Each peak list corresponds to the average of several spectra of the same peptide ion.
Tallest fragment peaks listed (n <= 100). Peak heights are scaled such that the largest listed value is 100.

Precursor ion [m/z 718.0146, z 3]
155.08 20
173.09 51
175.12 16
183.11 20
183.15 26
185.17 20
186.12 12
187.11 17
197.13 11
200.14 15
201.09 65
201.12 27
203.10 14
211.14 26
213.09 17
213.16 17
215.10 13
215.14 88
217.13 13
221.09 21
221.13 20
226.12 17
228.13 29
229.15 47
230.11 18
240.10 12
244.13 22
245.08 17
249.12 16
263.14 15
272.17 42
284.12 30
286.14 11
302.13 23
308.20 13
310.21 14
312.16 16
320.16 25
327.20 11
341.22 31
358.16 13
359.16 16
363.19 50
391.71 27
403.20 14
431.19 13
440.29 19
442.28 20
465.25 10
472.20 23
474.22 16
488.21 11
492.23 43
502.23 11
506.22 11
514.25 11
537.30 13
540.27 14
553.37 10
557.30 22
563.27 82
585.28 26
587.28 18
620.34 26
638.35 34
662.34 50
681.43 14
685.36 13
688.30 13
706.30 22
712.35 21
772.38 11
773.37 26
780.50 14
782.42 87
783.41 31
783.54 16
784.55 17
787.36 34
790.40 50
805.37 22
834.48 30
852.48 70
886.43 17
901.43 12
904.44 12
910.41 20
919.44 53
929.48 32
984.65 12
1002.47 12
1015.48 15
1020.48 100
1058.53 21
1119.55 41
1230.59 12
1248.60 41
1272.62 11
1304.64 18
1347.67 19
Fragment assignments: 363.19 = y3 +SEK, 492.23 = y4 +E, 563.27 = y5 +A, 662.34 = y6 +V, 790.40 = y7 +Q, 919.44 = y8 +E, 1020.48 = y9 +T, 1119.55 = y10 +V, 1248.60 = y11 +E, 1347.67 = y12 +V, 201.09 = b2 +AE, 302.13 = b3 +T, 706.30 = b7, 805.37 = b8 +V, 904.44 = b9 +V, 474.22 = y4-H2O, 772.38 = y7-H2O, 773.37 = y7-NH3, 901.43 = y8-H2O, 1002.47 = y9-H2O, 1230.59 = y11-H2O, 284.12 = b3-H2O, 431.19 = b4-H2O, 502.23 = b5-H2O, 688.30 = b7-H2O, 787.36 = b8-H2O, 886.43 = b9-H2O, 1015.48 = b10-H2O, 173.09 = a2, 286.14 = int AN[Deamidated]V, 320.16 = int TFA, 359.16 = int TEQ
Rank 1: AETFAAN[Deamidated]VVEVTEQVAESEK
Est. probability: 0.99
Cleavages seen: 13 of 19

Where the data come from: Sample organism: Escherichia coli. MS/MS fragmentation: HCD.